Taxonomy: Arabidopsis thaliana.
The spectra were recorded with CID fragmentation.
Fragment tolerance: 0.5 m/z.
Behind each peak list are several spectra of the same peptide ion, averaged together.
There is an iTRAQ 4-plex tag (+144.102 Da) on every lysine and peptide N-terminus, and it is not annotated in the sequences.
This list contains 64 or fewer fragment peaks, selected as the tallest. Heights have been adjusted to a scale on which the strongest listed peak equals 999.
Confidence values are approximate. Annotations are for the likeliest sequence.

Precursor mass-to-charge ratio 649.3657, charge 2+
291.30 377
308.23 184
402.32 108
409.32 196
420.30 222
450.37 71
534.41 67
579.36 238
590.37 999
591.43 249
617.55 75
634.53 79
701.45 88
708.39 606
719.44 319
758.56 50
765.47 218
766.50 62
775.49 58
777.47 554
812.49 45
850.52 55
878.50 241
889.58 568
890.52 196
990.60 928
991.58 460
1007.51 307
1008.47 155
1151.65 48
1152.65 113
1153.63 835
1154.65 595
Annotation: y_1 at 291.30; b_1 at 308.23; y_2-18 at 402.32; b_2 at 409.32; y_2 at 420.30; b_4 at 579.36; y_4 at 590.37; y_4 isotope at 591.43; y_5-18 at 701.45; b_5 at 708.39; y_5 at 719.44; y_6-18 at 758.56; b_6 at 765.47; b_6 isotope at 766.50; a_7 at 850.52; b_7 at 878.50; y_7 at 889.58; y_7 isotope at 890.52; y_8 at 990.60; y_8 isotope at 991.58; b_8 at 1007.51; b_8 isotope at 1008.47
Candidate: YTLGEGLEK, very high
PTMs: only the fixed ones
Molecular formula: C53[13C]6H96N12[15N]2O18
Calculated monoisotopic mass: 1296.7169 Da
Explained intensity: 73%
Bond coverage: 7 of 8
Protein match: Polyprotein of EF-Ts, chloroplastic (PETs, Q9SZD6)
Organism: Arabidopsis thaliana